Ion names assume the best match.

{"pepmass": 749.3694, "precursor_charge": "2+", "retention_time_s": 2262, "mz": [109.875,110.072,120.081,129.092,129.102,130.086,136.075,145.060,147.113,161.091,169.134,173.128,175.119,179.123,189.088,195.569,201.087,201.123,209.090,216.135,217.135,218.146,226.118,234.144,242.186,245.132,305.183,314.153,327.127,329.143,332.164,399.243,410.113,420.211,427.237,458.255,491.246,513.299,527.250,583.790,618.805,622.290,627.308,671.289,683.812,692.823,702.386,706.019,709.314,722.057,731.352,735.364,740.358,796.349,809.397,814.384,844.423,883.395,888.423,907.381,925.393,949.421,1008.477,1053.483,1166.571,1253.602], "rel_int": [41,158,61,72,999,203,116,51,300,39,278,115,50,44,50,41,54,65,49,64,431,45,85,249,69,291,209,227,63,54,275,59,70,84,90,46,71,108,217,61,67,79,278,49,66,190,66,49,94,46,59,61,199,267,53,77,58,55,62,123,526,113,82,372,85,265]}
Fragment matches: 129.10 [y1-H2O], 130.09 [y1-NH3], 147.11 [y1], 173.13 [int SL-CO], 201.12 [int SL], 216.14 [y2-H2O], 217.14 [a2], 234.14 [y2], 242.19 [int LK], 245.13 [b2], 305.18 [y3], 314.15 [b3-H2O], 332.16 [b3], 420.21 [y4], 427.24 [b4-H2O], 491.25 [y5], 527.25 [y10^2], 583.79 [y11^2], 622.29 [y6], 627.31 [y12^2], 683.81 [y13-H2O^2], 692.82 [y13^2], 702.39 [b6], 709.31 [y7], 740.36 [parent-H2O^2], 796.35 [y8], 907.38 [y9-H2O], 925.39 [y9], 1053.48 [y10], 1166.57 [y11], 1253.60 [y12]
Top hit: LMSLKESSMADASK
Match confidence: 0.99
Mass error: +1.9 ppm | Explained intensity: 73% | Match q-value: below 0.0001 | Source protein: Paired amphipathic helix protein Sin3a (Sin3a, Q60520) | Protein positions: 445-458 | Organism: Mus musculus | Residues the ladder does not order: none

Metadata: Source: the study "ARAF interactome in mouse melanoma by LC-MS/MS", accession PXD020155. Source organism: Mus musculus. The sample: strain: NRAS-mutated mouse melanoma cells; material: cultured melanoma cells; medium: HAM F-12 with 10% fetal bovine serum; extract: anti-ARAF immunoprecipitation, on-bead tryptic digest. The protease here was trypsin. MS instrument: Q Exactive HF-X | fragmentation: HCD.